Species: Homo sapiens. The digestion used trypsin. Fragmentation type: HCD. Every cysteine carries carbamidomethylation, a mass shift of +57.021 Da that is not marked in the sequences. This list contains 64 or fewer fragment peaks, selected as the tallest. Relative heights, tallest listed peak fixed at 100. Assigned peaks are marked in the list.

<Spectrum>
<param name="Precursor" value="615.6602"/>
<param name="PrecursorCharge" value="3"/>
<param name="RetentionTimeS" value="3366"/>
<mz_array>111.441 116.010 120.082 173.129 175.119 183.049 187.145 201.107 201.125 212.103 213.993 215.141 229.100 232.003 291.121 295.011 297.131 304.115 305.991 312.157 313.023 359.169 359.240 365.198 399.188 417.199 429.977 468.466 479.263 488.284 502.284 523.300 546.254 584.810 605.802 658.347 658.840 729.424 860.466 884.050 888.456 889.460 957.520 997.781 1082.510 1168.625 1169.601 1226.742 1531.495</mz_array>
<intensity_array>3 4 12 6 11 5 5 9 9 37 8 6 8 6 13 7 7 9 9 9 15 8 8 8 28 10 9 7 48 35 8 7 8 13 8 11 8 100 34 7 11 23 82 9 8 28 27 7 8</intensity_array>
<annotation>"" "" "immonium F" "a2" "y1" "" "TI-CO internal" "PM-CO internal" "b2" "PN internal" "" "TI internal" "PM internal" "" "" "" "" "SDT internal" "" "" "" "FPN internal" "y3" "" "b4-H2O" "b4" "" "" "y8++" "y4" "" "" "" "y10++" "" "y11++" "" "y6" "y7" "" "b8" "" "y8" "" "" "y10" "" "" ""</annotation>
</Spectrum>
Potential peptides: {"ISDTIFPNPMLQEAIR": "firm"}
Modified residues: none; Error: +4.6 ppm; Protein: Baculoviral IAP repeat-containing protein 8 (BIRC8, Q96P09); Residues: 105-120; Taxon: Homo sapiens; Precursor neutral mass: 1843.959 Da